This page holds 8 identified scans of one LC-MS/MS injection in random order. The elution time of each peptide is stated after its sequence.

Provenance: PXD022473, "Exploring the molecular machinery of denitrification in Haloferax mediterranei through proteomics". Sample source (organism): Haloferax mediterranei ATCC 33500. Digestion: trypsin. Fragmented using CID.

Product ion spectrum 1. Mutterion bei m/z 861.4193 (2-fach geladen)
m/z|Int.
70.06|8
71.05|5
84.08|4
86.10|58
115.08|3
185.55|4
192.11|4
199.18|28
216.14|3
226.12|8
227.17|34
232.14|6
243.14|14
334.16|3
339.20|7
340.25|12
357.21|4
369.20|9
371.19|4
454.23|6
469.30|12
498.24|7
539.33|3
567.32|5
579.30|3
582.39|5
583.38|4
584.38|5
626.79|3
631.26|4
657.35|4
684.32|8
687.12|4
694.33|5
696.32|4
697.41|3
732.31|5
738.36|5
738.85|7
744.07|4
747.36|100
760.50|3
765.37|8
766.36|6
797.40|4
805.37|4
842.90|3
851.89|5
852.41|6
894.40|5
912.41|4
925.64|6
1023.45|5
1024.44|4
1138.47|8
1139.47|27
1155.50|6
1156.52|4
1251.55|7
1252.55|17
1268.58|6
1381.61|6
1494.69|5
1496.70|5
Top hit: LDPQINEDIWEHGR - 99%
Annotation: 70.06 = Imm-P, 86.10 = Imm-L/I, 226.12 = internal PQ, 232.14 = y2, 369.20 = y3, 454.23 = b4, 498.24 = y4, 567.32 = b5, 684.32 = y5, 738.36 = y12-H2O^2, 738.85 = y12-NH3^2, 747.36 = y12^2, 765.37 = b13-H2O^2, 797.40 = y6, 852.41 = p-H2O^2, 1023.45 = y8-H2O, 1024.44 = y8-NH3, 1138.47 = y9-NH3, 1155.50 = y9, 1268.58 = y10
Likely also present: IIIEIDEEADTETTK, charge 2, m/z 860.43; its peaks: 227.17 = b2, 469.30 = b4, 579.30 = y5, 582.39 = b5, 694.33 = y6, 697.41 = b6, 894.40 = y8, 1251.55 = y11
Recorded at 60.9 min

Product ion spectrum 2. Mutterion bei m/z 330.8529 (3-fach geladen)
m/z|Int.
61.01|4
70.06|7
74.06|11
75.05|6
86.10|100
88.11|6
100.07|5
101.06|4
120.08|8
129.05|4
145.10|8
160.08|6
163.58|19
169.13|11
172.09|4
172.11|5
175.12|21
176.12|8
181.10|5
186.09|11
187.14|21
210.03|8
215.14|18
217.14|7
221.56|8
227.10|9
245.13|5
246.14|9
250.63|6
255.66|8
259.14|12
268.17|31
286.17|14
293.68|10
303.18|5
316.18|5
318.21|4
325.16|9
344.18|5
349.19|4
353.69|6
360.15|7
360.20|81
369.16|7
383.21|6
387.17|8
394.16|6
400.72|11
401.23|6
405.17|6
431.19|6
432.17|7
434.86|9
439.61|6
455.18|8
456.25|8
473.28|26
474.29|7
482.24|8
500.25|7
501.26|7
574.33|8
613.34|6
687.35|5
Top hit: ATLMTLGQR - 99%
Annotation: 74.06 = Imm-T, 86.10 = Imm-L/I, 145.10 = a2, 172.09 = y3-NH3^2, 175.12 = y1, 186.09 = internal GQ, 187.14 = internal TL-CO, 215.14 = internal TL, 217.14 = internal LM-CO, 245.13 = internal LM, 268.17 = b3-H2O, 303.18 = y2, 344.18 = y6-H2O^2, 360.20 = y3, 400.72 = y7-H2O^2, 456.25 = y4-NH3, 473.28 = y4, 500.25 = b5-H2O, 574.33 = y5, 613.34 = b6-H2O, 687.35 = y6-H2O
Recorded at 46.6 min

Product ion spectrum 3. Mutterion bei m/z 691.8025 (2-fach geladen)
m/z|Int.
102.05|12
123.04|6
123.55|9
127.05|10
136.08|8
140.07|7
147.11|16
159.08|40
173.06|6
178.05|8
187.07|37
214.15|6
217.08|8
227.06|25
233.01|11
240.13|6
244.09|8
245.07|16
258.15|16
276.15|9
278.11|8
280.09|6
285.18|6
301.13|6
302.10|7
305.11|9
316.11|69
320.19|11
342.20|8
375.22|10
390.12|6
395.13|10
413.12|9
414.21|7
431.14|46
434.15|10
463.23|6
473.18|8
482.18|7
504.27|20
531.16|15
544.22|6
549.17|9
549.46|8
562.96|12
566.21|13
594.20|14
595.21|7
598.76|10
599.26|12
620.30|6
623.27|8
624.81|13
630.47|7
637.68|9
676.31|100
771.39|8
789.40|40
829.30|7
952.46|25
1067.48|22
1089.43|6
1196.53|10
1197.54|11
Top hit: DAEDYLGDEVEK - 99%
Annotation: 102.05 = Imm-E, 136.08 = Imm-Y, 147.11 = y1, 159.08 = a2, 173.06 = internal GD, 187.07 = b2, 217.08 = internal ED-CO, 227.06 = internal ED-H2O, 245.07 = internal ED, 258.15 = y2-H2O, 276.15 = y2, 302.10 = internal GDE, 316.11 = b3, 375.22 = y3, 413.12 = b4-H2O, 431.14 = b4, 504.27 = y4, 594.20 = b5, 598.76 = y10^2, 599.26 = y10^2 isotope, 676.31 = y6, 771.39 = y7-H2O, 789.40 = y7, 952.46 = y8, 1067.48 = y9, 1089.43 = b10-H2O, 1196.53 = y10, 1197.54 = y10 isotope
Recorded at 45.3 min

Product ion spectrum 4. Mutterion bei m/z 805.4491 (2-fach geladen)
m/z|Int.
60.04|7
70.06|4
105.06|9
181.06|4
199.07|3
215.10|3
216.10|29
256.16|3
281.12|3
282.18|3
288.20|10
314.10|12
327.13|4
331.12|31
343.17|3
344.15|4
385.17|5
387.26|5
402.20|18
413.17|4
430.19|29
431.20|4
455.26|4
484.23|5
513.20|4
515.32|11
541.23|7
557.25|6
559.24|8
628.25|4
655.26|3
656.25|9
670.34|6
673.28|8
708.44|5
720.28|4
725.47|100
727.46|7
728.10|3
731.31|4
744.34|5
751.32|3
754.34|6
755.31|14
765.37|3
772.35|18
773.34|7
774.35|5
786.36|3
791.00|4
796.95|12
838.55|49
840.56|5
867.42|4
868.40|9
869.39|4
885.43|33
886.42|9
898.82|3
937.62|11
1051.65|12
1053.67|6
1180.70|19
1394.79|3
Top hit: SQDVENVIPIQVLR - 99%
Annotation: 70.06 = Imm-P, 216.10 = b2, 288.20 = y2, 314.10 = b3-NH3, 331.12 = b3, 387.26 = y3, 402.20 = a4, 413.17 = b4-NH3, 430.19 = b4, 515.32 = y4, 541.23 = b5-H2O, 559.24 = b5, 655.26 = b6-H2O, 656.25 = b6-NH3, 673.28 = b6, 708.44 = y6-NH3, 725.47 = y6, 754.34 = b7-H2O, 755.31 = b7-NH3, 772.35 = b7, 838.55 = y7, 867.42 = b8-H2O, 868.40 = b8-NH3, 885.43 = b8, 937.62 = y8, 1051.65 = y9, 1180.70 = y10, 1394.79 = y12
Recorded at 83.9 min

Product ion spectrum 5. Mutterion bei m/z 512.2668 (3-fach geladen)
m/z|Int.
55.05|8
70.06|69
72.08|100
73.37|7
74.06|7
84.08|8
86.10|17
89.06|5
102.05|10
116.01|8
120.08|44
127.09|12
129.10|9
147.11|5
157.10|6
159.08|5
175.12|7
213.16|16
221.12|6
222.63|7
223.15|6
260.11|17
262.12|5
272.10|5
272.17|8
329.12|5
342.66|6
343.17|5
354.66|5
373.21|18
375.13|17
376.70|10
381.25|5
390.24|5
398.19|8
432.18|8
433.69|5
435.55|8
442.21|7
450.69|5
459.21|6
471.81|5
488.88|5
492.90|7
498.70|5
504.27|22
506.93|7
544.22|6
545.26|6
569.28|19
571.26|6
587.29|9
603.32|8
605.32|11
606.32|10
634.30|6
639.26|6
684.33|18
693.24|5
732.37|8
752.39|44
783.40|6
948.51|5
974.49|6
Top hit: LVC(+57.02)VDPVFTNTAAK - 90%
Annotation: 70.06 = Imm-P, 72.08 = Imm-V, 74.06 = y1^2, 84.08 = Imm-K-NH3, 86.10 = Imm-L/I, 120.08 = Imm-F, 129.10 = y1-H2O, 147.11 = y1, 213.16 = b2, 260.11 = internal VC(+57.02), 373.21 = y4-NH3, 375.13 = internal C(+57.02)VD, 376.70 = y7^2, 390.24 = y4, 504.27 = y5, 569.28 = b5-H2O, 587.29 = b5, 605.32 = y6, 684.33 = b6, 752.39 = y7, 783.40 = b7, 948.51 = y9
Recorded at 64.0 min

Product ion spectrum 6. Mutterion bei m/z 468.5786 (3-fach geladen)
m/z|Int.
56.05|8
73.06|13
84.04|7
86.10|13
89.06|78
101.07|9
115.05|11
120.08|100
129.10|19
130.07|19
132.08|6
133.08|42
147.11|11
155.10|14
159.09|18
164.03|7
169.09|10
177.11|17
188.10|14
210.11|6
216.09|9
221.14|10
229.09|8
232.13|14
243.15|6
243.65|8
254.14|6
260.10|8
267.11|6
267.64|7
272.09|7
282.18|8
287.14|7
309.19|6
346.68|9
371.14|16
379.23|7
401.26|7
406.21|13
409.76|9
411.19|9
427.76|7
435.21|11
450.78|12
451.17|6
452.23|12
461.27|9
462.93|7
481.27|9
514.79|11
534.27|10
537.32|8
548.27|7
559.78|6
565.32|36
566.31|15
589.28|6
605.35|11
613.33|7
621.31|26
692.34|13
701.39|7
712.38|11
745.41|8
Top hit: WPPALFASQMQK - 99%
Annotation: 86.10 = Imm-L/I, 120.08 = Imm-F, 147.11 = y1, 159.09 = Imm-W, 267.64 = y4^2, 282.18 = internal PAL, 287.14 = internal ASQ, 346.68 = y6^2, 379.23 = internal PPAL, 406.21 = y3, 452.23 = b4, 534.27 = y4, 537.32 = a5, 565.32 = b5, 621.31 = y5, 692.34 = y6, 712.38 = b6
Recorded at 79.7 min

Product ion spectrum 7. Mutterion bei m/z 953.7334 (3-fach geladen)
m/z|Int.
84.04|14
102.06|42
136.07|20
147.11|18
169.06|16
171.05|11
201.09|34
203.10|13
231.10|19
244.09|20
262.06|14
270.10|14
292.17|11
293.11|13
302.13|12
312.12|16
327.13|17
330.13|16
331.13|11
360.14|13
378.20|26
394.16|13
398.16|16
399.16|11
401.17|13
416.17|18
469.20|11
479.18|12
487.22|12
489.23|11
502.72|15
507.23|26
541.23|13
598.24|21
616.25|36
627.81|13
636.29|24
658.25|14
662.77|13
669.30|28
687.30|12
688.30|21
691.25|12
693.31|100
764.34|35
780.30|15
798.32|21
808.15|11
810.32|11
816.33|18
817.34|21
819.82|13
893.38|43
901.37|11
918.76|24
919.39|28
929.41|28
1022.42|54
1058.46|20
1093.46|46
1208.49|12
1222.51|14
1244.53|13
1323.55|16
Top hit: GGETAAEAELEGEYETEAEEAGEESGSK - 99%
Annotation: 84.04 = Imm-E-H2O, 102.06 = Imm-E, 136.07 = Imm-Y, 147.11 = y1, 201.09 = internal AE, 231.10 = internal ET, 244.09 = b3, 293.11 = internal EY, 312.12 = internal EAE-H2O, 327.13 = b4-H2O, 330.13 = internal EAE, 360.14 = internal ETE, 378.20 = y4, 394.16 = internal YET, 398.16 = b5-H2O, 401.17 = internal AEAE, 416.17 = b5, 469.20 = b6-H2O, 479.18 = internal EGEY, 487.22 = b6, 489.23 = y5-H2O, 502.72 = y10-H2O^2, 507.23 = y5, 598.24 = b7-H2O, 616.25 = b7, 636.29 = y6, 669.30 = b8-H2O, 687.30 = b8, 693.31 = y7, 764.34 = y8, 798.32 = b9-H2O, 816.33 = b9, 893.38 = y9, 901.37 = y17^2, 929.41 = b10, 1022.42 = y10, 1058.46 = b11, 1093.46 = y11, 1222.51 = y12, 1244.53 = b13, 1323.55 = y13
Recorded at 64.2 min

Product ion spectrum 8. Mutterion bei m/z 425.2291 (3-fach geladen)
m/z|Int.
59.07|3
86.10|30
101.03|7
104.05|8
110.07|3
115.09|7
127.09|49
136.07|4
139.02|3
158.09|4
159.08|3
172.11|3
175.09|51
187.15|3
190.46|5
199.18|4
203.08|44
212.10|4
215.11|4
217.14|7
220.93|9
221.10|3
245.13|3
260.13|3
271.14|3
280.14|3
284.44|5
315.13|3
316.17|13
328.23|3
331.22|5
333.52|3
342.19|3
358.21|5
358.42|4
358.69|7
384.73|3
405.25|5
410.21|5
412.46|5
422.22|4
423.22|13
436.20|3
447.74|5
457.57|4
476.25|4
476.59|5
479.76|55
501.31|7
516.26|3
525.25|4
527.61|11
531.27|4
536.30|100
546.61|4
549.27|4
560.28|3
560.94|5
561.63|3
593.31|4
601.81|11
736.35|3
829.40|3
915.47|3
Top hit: AMILEAQGERR - 99%
Annotation: 86.10 = Imm-L/I, 104.05 = Imm-M, 158.09 = y1-NH3, 175.09 = a2, 203.08 = b2, 316.17 = b3, 331.22 = y2, 358.69 = y6^2, 423.22 = y7^2, 479.76 = y8^2, 536.30 = y9^2, 593.31 = y10-NH3^2, 601.81 = y10^2
Recorded at 32.3 min